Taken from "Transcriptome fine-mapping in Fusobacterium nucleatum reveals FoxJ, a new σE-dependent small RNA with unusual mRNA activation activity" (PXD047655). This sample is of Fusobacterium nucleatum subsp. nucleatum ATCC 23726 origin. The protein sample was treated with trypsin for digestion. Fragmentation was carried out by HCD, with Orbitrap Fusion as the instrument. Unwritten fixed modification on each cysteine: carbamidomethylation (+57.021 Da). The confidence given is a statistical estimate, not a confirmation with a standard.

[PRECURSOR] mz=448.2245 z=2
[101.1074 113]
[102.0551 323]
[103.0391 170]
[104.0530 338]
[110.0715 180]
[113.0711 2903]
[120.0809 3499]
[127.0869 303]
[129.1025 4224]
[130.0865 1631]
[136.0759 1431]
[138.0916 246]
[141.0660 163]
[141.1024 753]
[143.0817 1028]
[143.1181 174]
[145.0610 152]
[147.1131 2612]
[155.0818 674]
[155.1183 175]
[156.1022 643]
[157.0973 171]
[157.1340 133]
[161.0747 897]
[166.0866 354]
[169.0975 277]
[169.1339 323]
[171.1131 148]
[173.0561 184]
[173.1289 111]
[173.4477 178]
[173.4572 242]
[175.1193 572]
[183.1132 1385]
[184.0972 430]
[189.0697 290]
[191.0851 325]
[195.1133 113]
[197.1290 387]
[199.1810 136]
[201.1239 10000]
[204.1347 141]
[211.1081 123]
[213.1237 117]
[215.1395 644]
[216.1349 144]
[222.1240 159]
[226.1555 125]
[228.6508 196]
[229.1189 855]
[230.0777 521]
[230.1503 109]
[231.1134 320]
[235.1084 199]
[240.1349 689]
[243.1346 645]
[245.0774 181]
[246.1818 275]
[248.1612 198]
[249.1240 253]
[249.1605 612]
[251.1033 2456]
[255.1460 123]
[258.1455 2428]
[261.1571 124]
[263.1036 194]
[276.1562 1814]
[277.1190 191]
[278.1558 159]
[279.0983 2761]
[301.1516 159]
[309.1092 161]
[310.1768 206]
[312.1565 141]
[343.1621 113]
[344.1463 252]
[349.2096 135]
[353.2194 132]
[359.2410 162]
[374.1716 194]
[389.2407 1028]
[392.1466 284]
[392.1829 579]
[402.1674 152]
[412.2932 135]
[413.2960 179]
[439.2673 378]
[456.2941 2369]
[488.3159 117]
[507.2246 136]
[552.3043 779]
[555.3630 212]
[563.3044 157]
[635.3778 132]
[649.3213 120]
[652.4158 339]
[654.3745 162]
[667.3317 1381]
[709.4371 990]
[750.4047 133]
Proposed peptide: DLDYLEK
Confidence: 98%
Close rivals: none close
Error: +1.1 ppm | Matched intensity: 45% | Cleavages seen: 5 of 6 | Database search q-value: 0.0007 | Source protein: Transcriptional regulator, DeoR family (lacR, D5RB96) | Taxon: Fusobacterium nucleatum | Neutral mass: 894.434 Da | Order not shown by the fragments: D1-L2
Peak annotations: a2 at 201.12, y1-H2O at 129.10, y1 at 147.11, y2-H2O at 258.15, y2 at 276.16, y1-NH3 at 130.09, immonium Y at 136.08, y5 at 667.33, y3 at 389.24, b2 at 229.12, y4 at 552.30, LDY internal at 392.18, immonium E at 102.06, b3 at 344.15, b2-H2O at 211.11, y5-H2O at 649.32, immonium K at 101.11